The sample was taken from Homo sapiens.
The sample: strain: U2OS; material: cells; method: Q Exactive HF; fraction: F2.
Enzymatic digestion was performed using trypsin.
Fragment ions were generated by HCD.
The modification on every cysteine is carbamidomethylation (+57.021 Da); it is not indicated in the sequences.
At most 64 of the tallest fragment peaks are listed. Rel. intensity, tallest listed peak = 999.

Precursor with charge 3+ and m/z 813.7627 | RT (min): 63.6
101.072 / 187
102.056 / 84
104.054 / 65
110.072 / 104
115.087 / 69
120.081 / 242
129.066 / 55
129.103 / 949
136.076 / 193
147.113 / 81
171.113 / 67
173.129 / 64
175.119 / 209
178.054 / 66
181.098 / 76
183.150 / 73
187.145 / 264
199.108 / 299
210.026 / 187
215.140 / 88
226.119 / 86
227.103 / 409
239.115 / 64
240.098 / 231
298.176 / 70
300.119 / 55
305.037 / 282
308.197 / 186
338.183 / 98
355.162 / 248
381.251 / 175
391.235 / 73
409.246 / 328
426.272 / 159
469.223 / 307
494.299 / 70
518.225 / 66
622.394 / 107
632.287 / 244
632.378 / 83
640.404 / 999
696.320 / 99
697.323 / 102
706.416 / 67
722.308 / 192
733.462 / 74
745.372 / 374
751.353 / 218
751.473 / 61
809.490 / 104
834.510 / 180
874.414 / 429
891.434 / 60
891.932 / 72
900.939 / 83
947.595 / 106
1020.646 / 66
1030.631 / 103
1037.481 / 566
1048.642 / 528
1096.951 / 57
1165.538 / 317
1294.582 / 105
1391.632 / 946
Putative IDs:
- TLKPTVPPLTPEQYELYMYR [0.99]
Molecular formula: C114H175N25O32S
Calculated monoisotopic mass: 2438.2556 Da
Precursor error: +4.4 ppm
Matched intensity: 69%
Bond coverage: 14 of 19
Protein: Homeobox protein cut-like 2 (CUX2, O14529)
Position in protein: 875-894
Protein's organism: Homo sapiens
Residues whose order the peaks leave open: T1-L2, K3-V6
Marked peaks:
101.072 / 187 Imm-Q
102.056 / 84 Imm-E
104.054 / 65 Imm-M
110.072 / 104 none
115.087 / 69 none
120.081 / 242 none
129.066 / 55 none
129.103 / 949 none
136.076 / 193 Imm-Y
147.113 / 81 none
171.113 / 67 int(PT-CO)
173.129 / 64 none
175.119 / 209 y1
178.054 / 66 none
181.098 / 76 int(PT-H2O)
183.150 / 73 none
187.145 / 264 a2
199.108 / 299 int(PT)
210.026 / 187 none
215.140 / 88 b2
226.119 / 86 none
227.103 / 409 int(PE)
239.115 / 64 none
240.098 / 231 none
298.176 / 70 int(PTV)
300.119 / 55 none
305.037 / 282 none
308.197 / 186 int(PPL)
338.183 / 98 y2
355.162 / 248 int(PEQ)
381.251 / 175 none
391.235 / 73 none
409.246 / 328 b8-NH3++
426.272 / 159 int(KPTV)
469.223 / 307 y3
494.299 / 70 none
518.225 / 66 int(PEQY)
622.394 / 107 b6-H2O
632.287 / 244 y4
632.378 / 83 none
640.404 / 999 b6
696.320 / 99 y10++
697.323 / 102 none
706.416 / 67 none
722.308 / 192 none
733.462 / 74 none
745.372 / 374 y5
751.353 / 218 none
751.473 / 61 none
809.490 / 104 none
834.510 / 180 b8
874.414 / 429 y6
891.434 / 60 y14-H2O++
891.932 / 72 y14-NH3++
900.939 / 83 none
947.595 / 106 b9
1020.646 / 66 a10
1030.631 / 103 b10-H2O
1037.481 / 566 y7
1048.642 / 528 b10
1096.951 / 57 none
1165.538 / 317 y8
1294.582 / 105 y9
1391.632 / 946 y10